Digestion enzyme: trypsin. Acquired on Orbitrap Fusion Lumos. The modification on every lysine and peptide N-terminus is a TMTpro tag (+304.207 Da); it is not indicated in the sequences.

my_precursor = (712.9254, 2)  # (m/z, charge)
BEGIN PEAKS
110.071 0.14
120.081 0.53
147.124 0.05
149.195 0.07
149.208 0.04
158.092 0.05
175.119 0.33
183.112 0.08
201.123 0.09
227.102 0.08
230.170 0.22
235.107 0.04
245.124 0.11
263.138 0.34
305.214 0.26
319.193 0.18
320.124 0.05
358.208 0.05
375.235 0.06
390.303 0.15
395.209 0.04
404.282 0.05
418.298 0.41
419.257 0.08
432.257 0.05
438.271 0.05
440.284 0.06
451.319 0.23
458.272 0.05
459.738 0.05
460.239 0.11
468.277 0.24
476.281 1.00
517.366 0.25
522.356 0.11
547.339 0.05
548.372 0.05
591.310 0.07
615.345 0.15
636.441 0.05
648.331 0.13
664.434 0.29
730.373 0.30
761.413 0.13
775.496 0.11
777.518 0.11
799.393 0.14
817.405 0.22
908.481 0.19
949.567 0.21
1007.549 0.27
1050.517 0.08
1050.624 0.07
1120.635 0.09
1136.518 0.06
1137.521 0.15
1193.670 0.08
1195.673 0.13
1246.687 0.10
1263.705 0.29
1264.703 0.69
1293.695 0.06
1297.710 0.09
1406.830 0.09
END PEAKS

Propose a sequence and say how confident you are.
LVFIGDTLSR
Estimated confidence: 99%

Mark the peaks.
120.081 immonium F | 158.092 y1-NH3 | 175.119 y1 | 183.112 int LS-H2O | 201.123 int LS | 245.124 y2-NH3 | 305.214 intact tag | 358.208 y3-NH3 | 375.235 y3 | 390.303 a1 | 418.298 b1 | 458.272 y4-H2O | 476.281 y4 | 517.366 b2 | 591.310 y5 | 636.441 a3 | 648.331 y6 | 664.434 b3 | 761.413 y7 | 777.518 b4 | 908.481 y8 | 949.567 b6 | 1007.549 y9

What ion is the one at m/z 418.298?
The identity of the m/z 418.298 peak is b1: the first residue (L), charge 1+.

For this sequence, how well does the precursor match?
Compared with the calculated m/z (712.9253), the error amounts to +0.2 ppm.

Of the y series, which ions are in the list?
y1, y3, y4, y5, y6, y7, y8 and y9.

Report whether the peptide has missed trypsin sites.
No, none.